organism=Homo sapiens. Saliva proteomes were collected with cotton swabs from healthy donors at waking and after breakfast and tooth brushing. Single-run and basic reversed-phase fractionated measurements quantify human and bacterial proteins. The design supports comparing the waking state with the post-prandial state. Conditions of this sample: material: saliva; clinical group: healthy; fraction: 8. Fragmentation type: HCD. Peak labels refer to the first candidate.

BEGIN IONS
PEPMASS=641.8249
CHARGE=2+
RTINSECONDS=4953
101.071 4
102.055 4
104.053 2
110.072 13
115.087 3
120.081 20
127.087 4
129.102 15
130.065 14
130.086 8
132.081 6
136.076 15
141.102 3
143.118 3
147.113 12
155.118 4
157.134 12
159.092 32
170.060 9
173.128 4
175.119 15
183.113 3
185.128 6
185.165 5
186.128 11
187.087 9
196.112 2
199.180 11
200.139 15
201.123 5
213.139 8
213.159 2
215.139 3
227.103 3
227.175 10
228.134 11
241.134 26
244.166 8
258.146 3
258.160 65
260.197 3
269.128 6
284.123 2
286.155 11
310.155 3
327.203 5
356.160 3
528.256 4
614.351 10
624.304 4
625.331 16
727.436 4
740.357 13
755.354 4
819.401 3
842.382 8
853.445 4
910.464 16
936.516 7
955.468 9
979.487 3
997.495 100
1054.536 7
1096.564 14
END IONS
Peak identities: [(175.119, "y1 +R"), (625.331, "y5"), (740.357, "y6 +D"), (853.445, "y7 +L"), (910.464, "y8 +G"), (997.495, "y9 +S"), (1096.564, "y10 +V"), (286.155, "b2 +WV"), (979.487, "y9-18"), (258.160, "a2"), (258.146, "internal-SGL"), (136.076, "immonium Y"), (159.092, "immonium W")]
Rank 1: WVSGLDSSYLR, 0.99
Modified residues: none
Formula: C58H87N15O18
Protein match: Gigaxonin (GAN, Q9H2C0)
Residues: 222-232
Species: Homo sapiens